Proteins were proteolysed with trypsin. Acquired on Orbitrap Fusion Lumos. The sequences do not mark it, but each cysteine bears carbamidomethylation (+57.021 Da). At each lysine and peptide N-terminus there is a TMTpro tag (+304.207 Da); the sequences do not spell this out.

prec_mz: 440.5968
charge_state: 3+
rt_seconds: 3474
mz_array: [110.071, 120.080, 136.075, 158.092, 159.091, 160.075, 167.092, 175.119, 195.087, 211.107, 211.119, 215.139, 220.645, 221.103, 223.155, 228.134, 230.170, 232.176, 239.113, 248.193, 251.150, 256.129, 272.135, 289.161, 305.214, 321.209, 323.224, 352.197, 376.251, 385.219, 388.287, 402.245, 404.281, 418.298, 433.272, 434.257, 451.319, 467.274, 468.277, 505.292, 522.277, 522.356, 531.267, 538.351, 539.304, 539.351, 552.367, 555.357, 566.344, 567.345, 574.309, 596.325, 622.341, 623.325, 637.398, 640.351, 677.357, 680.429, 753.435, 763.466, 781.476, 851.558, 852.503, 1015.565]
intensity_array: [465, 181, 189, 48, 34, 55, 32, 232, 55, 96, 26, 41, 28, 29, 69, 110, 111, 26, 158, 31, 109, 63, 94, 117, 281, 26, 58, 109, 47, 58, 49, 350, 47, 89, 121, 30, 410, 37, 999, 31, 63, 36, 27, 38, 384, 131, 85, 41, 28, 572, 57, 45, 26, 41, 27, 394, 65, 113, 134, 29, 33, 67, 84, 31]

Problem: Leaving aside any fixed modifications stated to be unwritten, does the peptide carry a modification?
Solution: No, none.

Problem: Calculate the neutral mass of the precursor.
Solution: Multiplying (m/z − 1.00728) by 3 gives a neutral mass of 1318.769 Da.

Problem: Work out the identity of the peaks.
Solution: y1 +R at 175.119, y2 +N at 289.161, y3 +L at 402.245, y4 +H at 539.304, y5 +T at 640.351, y6 +I at 753.435, y7 +V at 852.503, b1 +Y at 468.277, b2 +V at 567.345, b3 +I at 680.429, b4 +T at 781.476, y1-NH3 at 158.092, y2-NH3 at 272.135, y3-NH3 at 385.219, y4-NH3 at 522.277, y5-H2O at 622.341, y5-NH3 at 623.325, b4-H2O at 763.466, a2 at 539.351, int. TH-CO at 211.119, int. IT at 215.139, int. TH-H2O at 221.103, int. HL-CO at 223.155, int. LN at 228.134, int. TH at 239.113, int. HL at 251.150, int. ITH at 352.197, imm(H) at 110.071, imm(Y) at 136.075, tag ion at 305.214

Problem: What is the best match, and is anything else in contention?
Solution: YVITHLNR
Confidence: very strong
Alternative assignments: none found

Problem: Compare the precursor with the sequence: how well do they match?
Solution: Compared with the calculated m/z (440.5967), the error amounts to +0.3 ppm.

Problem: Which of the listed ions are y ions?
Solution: y1, y2, y3, y4, y5, y6 and y7.

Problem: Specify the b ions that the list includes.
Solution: b1, b2, b3 and b4.